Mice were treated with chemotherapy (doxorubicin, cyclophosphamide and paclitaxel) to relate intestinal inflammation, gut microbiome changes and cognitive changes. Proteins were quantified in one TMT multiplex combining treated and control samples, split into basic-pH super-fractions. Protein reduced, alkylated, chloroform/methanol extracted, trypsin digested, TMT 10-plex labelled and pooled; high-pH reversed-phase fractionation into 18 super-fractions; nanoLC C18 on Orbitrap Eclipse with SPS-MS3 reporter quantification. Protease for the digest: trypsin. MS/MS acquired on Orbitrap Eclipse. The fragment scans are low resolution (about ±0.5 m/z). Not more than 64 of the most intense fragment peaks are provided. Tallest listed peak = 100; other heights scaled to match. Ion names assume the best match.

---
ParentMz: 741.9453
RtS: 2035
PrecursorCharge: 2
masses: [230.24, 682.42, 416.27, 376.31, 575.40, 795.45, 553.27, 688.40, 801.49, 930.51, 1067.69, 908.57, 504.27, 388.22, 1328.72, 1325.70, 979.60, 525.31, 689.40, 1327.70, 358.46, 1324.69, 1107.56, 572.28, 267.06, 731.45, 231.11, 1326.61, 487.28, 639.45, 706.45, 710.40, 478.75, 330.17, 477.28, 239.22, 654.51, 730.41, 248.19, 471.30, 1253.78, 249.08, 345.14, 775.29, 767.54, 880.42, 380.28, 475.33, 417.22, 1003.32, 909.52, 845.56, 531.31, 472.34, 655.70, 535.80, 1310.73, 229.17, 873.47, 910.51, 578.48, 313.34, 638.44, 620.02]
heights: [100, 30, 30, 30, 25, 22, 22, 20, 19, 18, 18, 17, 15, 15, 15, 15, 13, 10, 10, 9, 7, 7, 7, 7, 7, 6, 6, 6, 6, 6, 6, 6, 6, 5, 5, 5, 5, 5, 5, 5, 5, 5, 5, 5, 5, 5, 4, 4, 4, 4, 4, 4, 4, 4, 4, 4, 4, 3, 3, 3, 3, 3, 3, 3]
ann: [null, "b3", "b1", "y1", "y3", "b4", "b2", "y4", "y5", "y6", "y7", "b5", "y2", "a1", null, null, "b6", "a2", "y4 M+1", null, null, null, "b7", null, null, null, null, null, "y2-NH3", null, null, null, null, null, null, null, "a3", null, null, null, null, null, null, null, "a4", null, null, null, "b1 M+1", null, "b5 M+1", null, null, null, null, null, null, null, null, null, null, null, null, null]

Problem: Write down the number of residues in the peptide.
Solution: It contains 8 residues.

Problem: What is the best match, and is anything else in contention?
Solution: [+229.1629]-WHELLAQK[+229.1629] (99%)

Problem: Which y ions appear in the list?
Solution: y1, y2, y3, y4, y5, y6 and y7.

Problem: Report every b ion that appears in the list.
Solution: b1, b2, b3, b4, b5, b6 and b7.

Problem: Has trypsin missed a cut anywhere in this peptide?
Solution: The peptide contains none.